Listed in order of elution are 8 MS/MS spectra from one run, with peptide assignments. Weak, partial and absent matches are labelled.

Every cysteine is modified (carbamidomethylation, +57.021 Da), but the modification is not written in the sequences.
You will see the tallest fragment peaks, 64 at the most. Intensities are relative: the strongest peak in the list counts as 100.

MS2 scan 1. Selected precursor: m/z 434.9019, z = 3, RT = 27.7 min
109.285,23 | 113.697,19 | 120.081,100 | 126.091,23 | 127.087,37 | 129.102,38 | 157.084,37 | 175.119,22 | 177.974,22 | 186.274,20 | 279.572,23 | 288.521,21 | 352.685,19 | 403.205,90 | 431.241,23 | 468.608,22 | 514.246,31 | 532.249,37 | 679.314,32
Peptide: KNPIK(ac)FEGGNR via the M+1 peak
Certainty: 65%
Also possible: KN(deam)PIK(ac)FEGGNR - 15%
The extra dalton could be deamidation or an isotope peak.
Fragment annotation under the best match:
109.285,23 <unassigned> | 113.697,19 <unassigned> | 120.081,100 <imm. F> | 126.091,23 <imm. K(ac)-NH3> | 127.087,37 <unassigned> | 129.102,38 <unassigned> | 157.084,37 <unassigned> | 175.119,22 <y1> | 177.974,22 <unassigned> | 186.274,20 <unassigned> | 279.572,23 <unassigned> | 288.521,21 <unassigned> | 352.685,19 <unassigned> | 403.205,90 <y4> | 431.241,23 <unassigned> | 468.608,22 <unassigned> | 514.246,31 <y5-H2O> | 532.249,37 <y5> | 679.314,32 <y6>

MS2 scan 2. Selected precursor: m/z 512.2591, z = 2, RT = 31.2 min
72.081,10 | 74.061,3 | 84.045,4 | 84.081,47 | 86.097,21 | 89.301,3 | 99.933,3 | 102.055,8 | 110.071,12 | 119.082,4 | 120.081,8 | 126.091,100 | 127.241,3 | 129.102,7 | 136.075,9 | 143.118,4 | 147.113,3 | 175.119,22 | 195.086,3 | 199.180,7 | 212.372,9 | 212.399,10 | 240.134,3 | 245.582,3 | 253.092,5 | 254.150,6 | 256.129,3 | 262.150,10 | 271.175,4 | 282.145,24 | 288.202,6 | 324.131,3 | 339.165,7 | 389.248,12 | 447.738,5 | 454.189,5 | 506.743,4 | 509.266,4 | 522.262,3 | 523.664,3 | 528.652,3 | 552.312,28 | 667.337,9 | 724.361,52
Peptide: EK(ac)GDYTIR
Certainty: 99%
Bond coverage: 7 of 7; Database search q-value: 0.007
Fragment annotation:
72.081,10 <unassigned> | 74.061,3 <imm. T> | 84.045,4 <imm. E-H2O> | 84.081,47 <unassigned> | 86.097,21 <imm. L/I> | 89.301,3 <unassigned> | 99.933,3 <unassigned> | 102.055,8 <a1> | 110.071,12 <unassigned> | 119.082,4 <unassigned> | 120.081,8 <unassigned> | 126.091,100 <imm. K(ac)-NH3> | 127.241,3 <unassigned> | 129.102,7 <unassigned> | 136.075,9 <imm. Y> | 143.118,4 <imm. K(ac)> | 147.113,3 <unassigned> | 175.119,22 <y1> | 195.086,3 <unassigned> | 199.180,7 <unassigned> | 212.372,9 <unassigned> | 212.399,10 <unassigned> | 240.134,3 <unassigned> | 245.582,3 <unassigned> | 253.092,5 <unassigned> | 254.150,6 <unassigned> | 256.129,3 <unassigned> | 262.150,10 <unassigned> | 271.175,4 <y2-NH3> | 282.145,24 <b2-H2O> | 288.202,6 <y2> | 324.131,3 <unassigned> | 339.165,7 <b3-H2O> | 389.248,12 <y3> | 447.738,5 <y7^2> | 454.189,5 <b4-H2O> | 506.743,4 <unassigned> | 509.266,4 <unassigned> | 522.262,3 <unassigned> | 523.664,3 <unassigned> | 528.652,3 <unassigned> | 552.312,28 <y4> | 667.337,9 <y5> | 724.361,52 <y6>

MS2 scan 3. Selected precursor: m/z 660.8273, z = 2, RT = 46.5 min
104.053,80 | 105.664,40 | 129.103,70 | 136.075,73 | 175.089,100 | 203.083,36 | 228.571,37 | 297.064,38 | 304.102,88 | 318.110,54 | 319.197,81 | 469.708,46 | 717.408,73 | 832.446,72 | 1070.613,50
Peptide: MADK(ac)DGDLIATK via the M+1 peak
Certainty: 70%
Fragment annotation:
104.053,80 <imm. M> | 105.664,40 <unassigned> | 129.103,70 <y1-H2O> | 136.075,73 <unassigned> | 175.089,100 <a2> | 203.083,36 <b2> | 228.571,37 <unassigned> | 297.064,38 <unassigned> | 304.102,88 <unassigned> | 318.110,54 <b3> | 319.197,81 <y3> | 469.708,46 <unassigned> | 717.408,73 <y7> | 832.446,72 <y8> | 1070.613,50 <unassigned>

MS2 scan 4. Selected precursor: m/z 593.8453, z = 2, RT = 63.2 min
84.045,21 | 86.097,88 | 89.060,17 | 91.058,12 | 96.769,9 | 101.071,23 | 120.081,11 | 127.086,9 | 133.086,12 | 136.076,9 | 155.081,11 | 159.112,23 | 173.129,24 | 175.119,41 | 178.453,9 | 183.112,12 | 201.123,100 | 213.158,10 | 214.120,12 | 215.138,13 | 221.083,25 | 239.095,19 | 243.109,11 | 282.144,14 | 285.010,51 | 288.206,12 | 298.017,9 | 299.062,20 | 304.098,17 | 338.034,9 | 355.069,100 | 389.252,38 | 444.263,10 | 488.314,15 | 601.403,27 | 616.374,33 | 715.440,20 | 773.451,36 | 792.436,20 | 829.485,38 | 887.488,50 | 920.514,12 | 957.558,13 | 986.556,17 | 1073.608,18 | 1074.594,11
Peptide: ISVNGDLVTIR
Certainty: 99%
Bond coverage: 9 of 10; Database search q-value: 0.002
Fragment annotation:
84.045,21 <unassigned> | 86.097,88 <imm. L/I> | 89.060,17 <unassigned> | 91.058,12 <unassigned> | 96.769,9 <unassigned> | 101.071,23 <unassigned> | 120.081,11 <unassigned> | 127.086,9 <unassigned> | 133.086,12 <unassigned> | 136.076,9 <unassigned> | 155.081,11 <unassigned> | 159.112,23 <unassigned> | 173.129,24 <a2> | 175.119,41 <y1> | 178.453,9 <unassigned> | 183.112,12 <b2-H2O> | 201.123,100 <b2> | 213.158,10 <int(LV)> | 214.120,12 <int(VN)> | 215.138,13 <int(TI)> | 221.083,25 <unassigned> | 239.095,19 <unassigned> | 243.109,11 <unassigned> | 282.144,14 <unassigned> | 285.010,51 <unassigned> | 288.206,12 <y2> | 298.017,9 <unassigned> | 299.062,20 <unassigned> | 304.098,17 <unassigned> | 338.034,9 <unassigned> | 355.069,100 <unassigned> | 389.252,38 <y3> | 444.263,10 <unassigned> | 488.314,15 <y4> | 601.403,27 <y5> | 616.374,33 <unassigned> | 715.440,20 <unassigned> | 773.451,36 <y7> | 792.436,20 <unassigned> | 829.485,38 <unassigned> | 887.488,50 <y8> | 920.514,12 <unassigned> | 957.558,13 <unassigned> | 986.556,17 <y9> | 1073.608,18 <y10> | 1074.594,11 <unassigned>

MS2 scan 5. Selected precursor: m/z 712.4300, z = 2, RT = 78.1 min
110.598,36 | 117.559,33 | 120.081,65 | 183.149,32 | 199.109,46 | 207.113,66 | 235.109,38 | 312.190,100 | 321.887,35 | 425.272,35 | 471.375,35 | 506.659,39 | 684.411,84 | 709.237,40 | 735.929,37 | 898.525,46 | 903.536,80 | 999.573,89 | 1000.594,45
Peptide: TPLLTTLPEK(prop)VR
Certainty: 40%
Fragment annotation:
110.598,36 <unassigned> | 117.559,33 <unassigned> | 120.081,65 <unassigned> | 183.149,32 <unassigned> | 199.109,46 <b2> | 207.113,66 <unassigned> | 235.109,38 <unassigned> | 312.190,100 <b3> | 321.887,35 <unassigned> | 425.272,35 <b4> | 471.375,35 <unassigned> | 506.659,39 <unassigned> | 684.411,84 <y5> | 709.237,40 <unassigned> | 735.929,37 <unassigned> | 898.525,46 <y7> | 903.536,80 <unassigned> | 999.573,89 <y8> | 1000.594,45 <unassigned>

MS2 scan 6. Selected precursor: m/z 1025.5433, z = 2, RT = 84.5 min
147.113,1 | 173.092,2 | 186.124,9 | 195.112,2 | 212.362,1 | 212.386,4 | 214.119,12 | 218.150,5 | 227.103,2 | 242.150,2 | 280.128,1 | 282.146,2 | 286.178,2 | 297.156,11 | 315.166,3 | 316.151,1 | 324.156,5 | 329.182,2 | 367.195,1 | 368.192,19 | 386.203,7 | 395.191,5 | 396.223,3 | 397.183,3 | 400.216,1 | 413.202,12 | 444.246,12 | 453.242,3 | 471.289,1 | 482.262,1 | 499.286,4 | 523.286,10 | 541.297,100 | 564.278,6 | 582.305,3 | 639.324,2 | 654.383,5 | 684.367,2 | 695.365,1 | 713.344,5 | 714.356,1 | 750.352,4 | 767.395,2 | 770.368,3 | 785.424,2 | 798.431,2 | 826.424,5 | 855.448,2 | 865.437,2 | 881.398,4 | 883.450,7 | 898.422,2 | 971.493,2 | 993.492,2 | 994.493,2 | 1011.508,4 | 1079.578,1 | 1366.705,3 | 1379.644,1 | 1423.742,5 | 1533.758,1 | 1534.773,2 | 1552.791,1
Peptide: NVTAIQGPGGK(prop)WMIPPEAK
Certainty: 90%
Bond coverage: 13 of 18; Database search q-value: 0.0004
Fragment annotation:
147.113,1 <y1> | 173.092,2 <int(TA)> | 186.124,9 <a2> | 195.112,2 <int(PP)> | 212.362,1 <unassigned> | 212.386,4 <unassigned> | 214.119,12 <b2> | 218.150,5 <y2> | 227.103,2 <int(PE)> | 242.150,2 <int(IQ)> | 280.128,1 <unassigned> | 282.146,2 <unassigned> | 286.178,2 <int(TAI)> | 297.156,11 <b3-H2O> | 315.166,3 <b3> | 316.151,1 <unassigned> | 324.156,5 <int(PPE)> | 329.182,2 <y3-H2O> | 367.195,1 <unassigned> | 368.192,19 <b4-H2O> | 386.203,7 <b4> | 395.191,5 <int(PPEA)> | 396.223,3 <int(IQGP)> | 397.183,3 <unassigned> | 400.216,1 <unassigned> | 413.202,12 <unassigned> | 444.246,12 <y4> | 453.242,3 <unassigned> | 471.289,1 <a5> | 482.262,1 <b5-NH3> | 499.286,4 <b5> | 523.286,10 <y5-H2O> | 541.297,100 <y5> | 564.278,6 <unassigned> | 582.305,3 <int(PGGK(prop)W)> | 639.324,2 <unassigned> | 654.383,5 <y6> | 684.367,2 <b7> | 695.365,1 <unassigned> | 713.344,5 <int(PGGK(prop)WM)> | 714.356,1 <unassigned> | 750.352,4 <unassigned> | 767.395,2 <y14-H2O^2> | 770.368,3 <unassigned> | 785.424,2 <y7> | 798.431,2 <unassigned> | 826.424,5 <unassigned> | 855.448,2 <unassigned> | 865.437,2 <unassigned> | 881.398,4 <unassigned> | 883.450,7 <unassigned> | 898.422,2 <unassigned> | 971.493,2 <y8> | 993.492,2 <unassigned> | 994.493,2 <unassigned> | 1011.508,4 <unassigned> | 1079.578,1 <b11> | 1366.705,3 <y12> | 1379.644,1 <unassigned> | 1423.742,5 <y13> | 1533.758,1 <unassigned> | 1534.773,2 <y14-NH3> | 1552.791,1 <unassigned>

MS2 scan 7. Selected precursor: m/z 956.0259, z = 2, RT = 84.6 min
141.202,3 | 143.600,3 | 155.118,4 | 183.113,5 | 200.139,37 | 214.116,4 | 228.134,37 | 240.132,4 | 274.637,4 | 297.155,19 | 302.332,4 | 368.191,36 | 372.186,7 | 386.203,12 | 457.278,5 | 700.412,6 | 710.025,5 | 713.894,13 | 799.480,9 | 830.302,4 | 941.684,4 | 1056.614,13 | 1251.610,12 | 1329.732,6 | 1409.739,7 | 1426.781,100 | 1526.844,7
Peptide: NISAVPSWSK(ac)VNQGLIR
Certainty: 90%
Bond coverage: 7 of 16; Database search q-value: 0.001
Fragment annotation:
141.202,3 <unassigned> | 143.600,3 <unassigned> | 155.118,4 <unassigned> | 183.113,5 <unassigned> | 200.139,37 <a2> | 214.116,4 <unassigned> | 228.134,37 <b2> | 240.132,4 <unassigned> | 274.637,4 <unassigned> | 297.155,19 <b3-H2O> | 302.332,4 <unassigned> | 368.191,36 <b4-H2O> | 372.186,7 <unassigned> | 386.203,12 <b4> | 457.278,5 <unassigned> | 700.412,6 <y6> | 710.025,5 <unassigned> | 713.894,13 <y12^2> | 799.480,9 <y7> | 830.302,4 <unassigned> | 941.684,4 <unassigned> | 1056.614,13 <y9> | 1251.610,12 <unassigned> | 1329.732,6 <y11> | 1409.739,7 <y12-NH3> | 1426.781,100 <y12> | 1526.844,7 <unassigned>

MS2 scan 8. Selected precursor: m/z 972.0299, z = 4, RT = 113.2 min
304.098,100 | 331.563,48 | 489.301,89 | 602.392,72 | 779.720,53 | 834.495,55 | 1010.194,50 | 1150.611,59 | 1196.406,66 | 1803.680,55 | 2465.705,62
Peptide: HVTVIGGGLMGAGIAQVAAATGHTVVLVDQTEDILAK(prop)SK via the M+1 peak
Certainty: 30%
Also possible: HVTVIGGGLMGAGIAQVAAATGHTVVLVDQTEDILAKSK(prop) via the M+1 peak - 10%
Same sequence; the site is what is uncertain.
Fragment annotation under the best match:
304.098,100 <unassigned> | 331.563,48 <unassigned> | 489.301,89 <y4> | 602.392,72 <y5> | 779.720,53 <unassigned> | 834.495,55 <b9> | 1010.194,50 <unassigned> | 1150.611,59 <b13> | 1196.406,66 <unassigned> | 1803.680,55 <unassigned> | 2465.705,62 <unassigned>

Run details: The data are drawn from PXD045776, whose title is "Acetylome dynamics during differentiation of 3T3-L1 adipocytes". Derived from Mus musculus. Protease for the digest: trypsin. Measured on Q Exactive HF.